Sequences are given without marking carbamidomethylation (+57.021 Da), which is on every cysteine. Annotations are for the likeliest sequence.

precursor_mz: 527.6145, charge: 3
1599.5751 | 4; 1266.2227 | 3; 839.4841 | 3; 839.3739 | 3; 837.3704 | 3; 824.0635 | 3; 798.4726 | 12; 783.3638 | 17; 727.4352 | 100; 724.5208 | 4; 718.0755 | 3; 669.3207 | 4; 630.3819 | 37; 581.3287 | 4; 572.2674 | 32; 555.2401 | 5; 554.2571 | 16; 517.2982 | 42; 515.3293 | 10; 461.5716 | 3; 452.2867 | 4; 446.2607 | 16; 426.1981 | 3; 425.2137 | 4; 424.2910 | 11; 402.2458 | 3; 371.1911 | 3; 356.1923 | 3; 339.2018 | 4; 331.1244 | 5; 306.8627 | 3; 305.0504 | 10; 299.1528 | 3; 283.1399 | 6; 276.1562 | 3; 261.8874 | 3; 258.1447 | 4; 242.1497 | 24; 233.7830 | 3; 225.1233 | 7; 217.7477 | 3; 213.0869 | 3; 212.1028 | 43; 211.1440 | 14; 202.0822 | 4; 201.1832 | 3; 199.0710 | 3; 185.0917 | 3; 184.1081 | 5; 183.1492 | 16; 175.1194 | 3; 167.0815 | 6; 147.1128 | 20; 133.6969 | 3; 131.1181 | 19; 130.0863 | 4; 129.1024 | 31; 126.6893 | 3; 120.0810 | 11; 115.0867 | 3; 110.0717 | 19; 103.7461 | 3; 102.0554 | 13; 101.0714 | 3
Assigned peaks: [(147.11, "y1 +K"), (276.16, "y2 +E"), (446.26, "y4 +GL"), (517.30, "y5 +A"), (630.38, "y6 +L"), (727.44, "y7 +P"), (798.47, "y8 +A"), (242.15, "b2 +LQ"), (356.19, "b3 +N"), (572.27, "b5 +SE"), (669.32, "b6 +P"), (783.36, "b7 +N"), (129.10, "y1-H2O"), (130.09, "y1-NH3"), (258.14, "y2-H2O"), (225.12, "b2-NH3"), (425.21, "b4-H2O"), (426.20, "b4-NH3"), (554.26, "b5-H2O"), (555.24, "b5-NH3"), (837.37, "b8-NH3"), (183.15, "internal-PL-CO"), (184.11, "internal-PN-CO"), (202.08, "internal-NS"), (211.14, "internal-PL"), (212.10, "internal-PN"), (283.14, "internal-PNA"), (331.12, "internal-NSE"), (339.20, "internal-PLAG"), (371.19, "internal-AGLE"), (452.29, "internal-PLAGL"), (581.33, "internal-PLAGLE"), (101.07, "immonium Q"), (102.06, "immonium E")]
Peptide: LQNSEPNAPLAGLEK
Estimated confidence: 99%
Modifications: none
Chemical formula: C68H113N19O24
Bond coverage: 11 of 14
Source protein: Sal-like protein 1 (SALL1, Q9NSC2)
Location: 1285-1299
Species: Homo sapiens
Neutral mass: 1579.822 Da
Stretches of unproven order: L1-Q2, S4-E5, G12-L13

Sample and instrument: Sample from Homo sapiens. The sample: strain: U2OS; material: cells; method: Q Exactive HF; fraction: F1. Digestion was done with trypsin. Note that fragmentation was by HCD.